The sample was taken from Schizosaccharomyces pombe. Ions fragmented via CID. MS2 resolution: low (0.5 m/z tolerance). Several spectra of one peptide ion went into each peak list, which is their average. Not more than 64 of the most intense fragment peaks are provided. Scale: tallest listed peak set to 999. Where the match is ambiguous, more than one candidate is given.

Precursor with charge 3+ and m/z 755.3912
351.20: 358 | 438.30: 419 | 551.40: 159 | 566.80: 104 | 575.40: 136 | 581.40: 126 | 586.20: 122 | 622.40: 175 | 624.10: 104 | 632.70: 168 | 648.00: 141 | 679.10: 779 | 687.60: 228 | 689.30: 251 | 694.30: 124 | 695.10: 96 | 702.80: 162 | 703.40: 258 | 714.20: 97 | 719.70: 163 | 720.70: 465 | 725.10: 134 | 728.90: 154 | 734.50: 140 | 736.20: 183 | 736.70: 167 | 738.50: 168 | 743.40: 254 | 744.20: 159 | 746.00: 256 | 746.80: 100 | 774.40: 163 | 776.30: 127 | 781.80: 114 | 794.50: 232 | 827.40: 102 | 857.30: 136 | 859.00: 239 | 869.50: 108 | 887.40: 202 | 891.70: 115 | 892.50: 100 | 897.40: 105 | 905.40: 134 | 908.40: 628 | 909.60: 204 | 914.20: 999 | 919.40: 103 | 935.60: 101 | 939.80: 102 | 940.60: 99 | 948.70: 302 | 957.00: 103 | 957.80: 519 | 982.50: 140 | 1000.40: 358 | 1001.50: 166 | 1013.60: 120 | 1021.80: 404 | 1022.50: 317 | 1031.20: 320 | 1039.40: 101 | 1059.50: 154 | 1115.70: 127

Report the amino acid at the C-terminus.
That is lysine (K).

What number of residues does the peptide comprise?
Its length is 20 residues.

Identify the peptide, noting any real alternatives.
SVLQM[+15.9949]QALLDQLNDQLSFGK (confidence 0.99)

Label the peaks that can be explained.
{"y_3": 351.20, "y_4": 438.30, "y_5": 551.40, "y_10++ or b_5": 575.40, "b_11++": 622.40, "b_12++": 679.10, "y_12++": 689.30, "b_6": 703.40, "b_13++": 736.20, "y_13++": 746.00, "b_7": 774.40, "y_14++": 781.80, "y_7": 794.50, "b_8-H2O": 869.50, "b_8": 887.40, "y_8": 908.40, "y_8 iso1": 909.60, "b_16++": 914.20, "b_17-H2O++": 948.70, "b_17++": 957.80, "b_9-H2O": 982.50, "b_9": 1000.40, "b_9 iso1": 1001.50, "y_9 or b_18-H2O++": 1021.80, "b_18++": 1031.20, "b_19++": 1059.50, "b_10": 1115.70}

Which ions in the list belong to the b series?
b6, b7, b8, b9, b10, b11, b12, b13, b16, b17, b18 and b19.